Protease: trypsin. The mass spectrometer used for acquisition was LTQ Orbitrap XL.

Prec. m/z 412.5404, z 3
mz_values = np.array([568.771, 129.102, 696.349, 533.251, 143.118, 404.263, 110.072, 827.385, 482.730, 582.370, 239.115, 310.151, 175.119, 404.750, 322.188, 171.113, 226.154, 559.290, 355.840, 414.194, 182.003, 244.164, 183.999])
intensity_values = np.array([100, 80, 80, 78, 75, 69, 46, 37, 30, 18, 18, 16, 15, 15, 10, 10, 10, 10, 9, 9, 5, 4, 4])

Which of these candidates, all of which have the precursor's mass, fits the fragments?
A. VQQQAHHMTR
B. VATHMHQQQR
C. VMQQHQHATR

B fits best.

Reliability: near certain
Explained peaks: 175.119 y1; 559.290 y4; 696.349 y5; 827.385 y6; 414.194 y6^2; 482.730 y7^2; 533.251 y8^2; 568.771 y9^2; 171.113 b2; 143.118 a2; 244.164 a3; 239.115 int TH; 310.151 int ATH; 110.072 immonium H